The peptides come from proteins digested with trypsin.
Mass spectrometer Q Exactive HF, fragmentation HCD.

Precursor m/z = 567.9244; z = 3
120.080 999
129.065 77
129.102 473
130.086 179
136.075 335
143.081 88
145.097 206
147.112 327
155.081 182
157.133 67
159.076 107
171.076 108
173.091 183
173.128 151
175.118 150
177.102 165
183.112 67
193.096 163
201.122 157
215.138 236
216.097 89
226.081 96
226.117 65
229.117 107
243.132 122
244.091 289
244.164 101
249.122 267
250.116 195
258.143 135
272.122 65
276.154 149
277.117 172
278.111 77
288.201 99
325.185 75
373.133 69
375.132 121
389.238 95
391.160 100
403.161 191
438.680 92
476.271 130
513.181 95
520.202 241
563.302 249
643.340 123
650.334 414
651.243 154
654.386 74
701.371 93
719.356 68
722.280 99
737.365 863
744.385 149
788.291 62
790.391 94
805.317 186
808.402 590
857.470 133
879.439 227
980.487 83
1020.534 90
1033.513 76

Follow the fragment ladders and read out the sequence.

The precursor ion at m/z 567.9244 carries charge 3+, so its neutral mass is 1700.751 Da.

y-ion ladder, read starting at the C-terminus, from H2O plus a proton (19.018):
y1 147.112: +128.094 = K
y2 276.154: +129.042 = E
y3 389.238: +113.084 = L/I
y4 476.271: +87.033 = S
y5 563.302: +87.031 = S
y6 650.334: +87.032 = S
y7 737.365: +87.031 = S
y8 808.402: +71.037 = A
y9 879.439: +71.037 = A
y10 980.487: +101.048 = T
End of the y ladder to MH+: 721.27 = a stretch that the mass alone does not identify

b series (read from the N-terminus; start 1.007, a proton):
b2 277.117: +276.110 = tentatively E + F, order unknown
b3 391.160: +114.043 = N
b4 520.202: +129.042 = E
b5 651.243: +131.041 = M
b6 722.280: +71.037 = A

Partial sequence: {276.110}NEMATAASSSSLEK. Mass does not tell L from I, so L stands for either.

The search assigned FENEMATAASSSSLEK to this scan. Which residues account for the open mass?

276.110 = FE (calculated 276.111)
Calculated mass 1700.756 Da; observed 1700.751 Da.

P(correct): 0.99
Annotation: 120.08 F immonium, 129.10 y1-H2O, 130.09 y1-NH3, 143.08 internal-AA, 145.10 internal-AT-CO, 147.11 y1, 155.08 internal-AT-H2O, 159.08 internal-AS, 173.09 internal-AT, 173.13 internal-SL-CO, 183.11 internal-SL-H2O, 201.12 internal-SL, 215.14 internal-LE-CO, 216.10 internal-EN-CO, 226.08 internal-EN-H2O, 243.13 internal-LE, 244.09 internal-EN, 249.12 a2, 258.14 y2-H2O, 276.15 y2, 277.12 b2, 373.13 internal-ENE, 375.13 internal-NEM, 389.24 y3, 391.16 b3, 476.27 y4, 520.20 b4, 563.30 y5, 650.33 y6, 651.24 b5, 719.36 y7-H2O, 722.28 b6, 737.37 y7, 790.39 y8-H2O, 805.32 b7-H2O, 808.40 y8, 879.44 y9, 980.49 y10, 1033.51 y11-H2O